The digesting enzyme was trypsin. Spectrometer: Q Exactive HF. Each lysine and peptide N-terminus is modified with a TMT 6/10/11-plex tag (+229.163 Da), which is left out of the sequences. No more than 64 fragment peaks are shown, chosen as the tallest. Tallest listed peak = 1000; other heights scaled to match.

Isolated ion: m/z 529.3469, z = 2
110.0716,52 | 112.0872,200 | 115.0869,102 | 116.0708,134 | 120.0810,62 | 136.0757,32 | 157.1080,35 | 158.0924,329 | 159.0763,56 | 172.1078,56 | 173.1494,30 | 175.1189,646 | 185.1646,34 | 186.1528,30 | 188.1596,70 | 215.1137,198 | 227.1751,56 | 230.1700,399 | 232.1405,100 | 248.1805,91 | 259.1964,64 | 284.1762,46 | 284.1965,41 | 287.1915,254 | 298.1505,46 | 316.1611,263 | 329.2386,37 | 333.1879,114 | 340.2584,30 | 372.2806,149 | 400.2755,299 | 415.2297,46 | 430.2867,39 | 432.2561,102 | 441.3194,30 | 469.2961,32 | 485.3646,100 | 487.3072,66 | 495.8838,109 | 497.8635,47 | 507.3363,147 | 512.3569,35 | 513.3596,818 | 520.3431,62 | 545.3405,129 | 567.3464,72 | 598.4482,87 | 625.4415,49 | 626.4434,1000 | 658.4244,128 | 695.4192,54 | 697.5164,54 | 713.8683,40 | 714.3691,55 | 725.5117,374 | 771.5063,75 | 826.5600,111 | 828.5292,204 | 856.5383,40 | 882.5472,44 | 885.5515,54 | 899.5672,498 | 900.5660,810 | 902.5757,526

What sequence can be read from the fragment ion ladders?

Taking the precursor at m/z 529.3469 with its charge of 2+, we get a neutral mass of 1056.679 Da.

y series, reading in from the C-terminus, initial value water plus a proton (19.018):
y1 175.1189: +156.1011 = R
y2 232.1405: +57.0216 = G
y3 333.1879: +101.0474 = T
y4 432.2561: +99.0682 = V
y5 545.3405: +113.0844 = L/I
y6 658.4244: +113.0839 = L/I
y7 771.5063: +113.0819 = L/I
Step from the last y ion to MH+: 286.18 = G with the terminal +229.16

b series read N-terminus first; origin at a proton (1.007):
b1 287.1915: +286.1842 = G with the terminal +229.16
b2 400.2755: +113.0840 = L/I
b3 513.3596: +113.0841 = L/I
b4 626.4434: +113.0838 = L/I
b5 725.5117: +99.0683 = V
b6 826.5600: +101.0483 = T
Interval from the last b ion to the full peptide (MH+ less H2O): 213.12 = tentatively G + R, or N + V, order unknown

Sequence matched: GLLLVTGR (theoretical mass 1056.686 Da). The masses do not tell L from I, so that choice is not read from the ladders.

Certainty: 99%
Labelled peaks: imm(R-NH3) at 112.0872; y1-H2O at 157.1080; y1-NH3 at 158.0924; int(TG) at 159.0763; y1 at 175.1189; y2-NH3 at 215.1137; int(LL) at 227.1751; whole tag at 230.1700; y2 at 232.1405; a1 at 259.1964; b1 at 287.1915; y3-NH3 at 316.1611; y3 at 333.1879; int(LLL) at 340.2584; a2 at 372.2806; b2 at 400.2755; y4-NH3 at 415.2297; y4 at 432.2561; a3 at 485.3646; b3 at 513.3596; p-H2O++ at 520.3431; y5 at 545.3405; a4 at 598.4482; b4 at 626.4434; y6 at 658.4244; a5 at 697.5164; b5 at 725.5117; y7 at 771.5063; b6 at 826.5600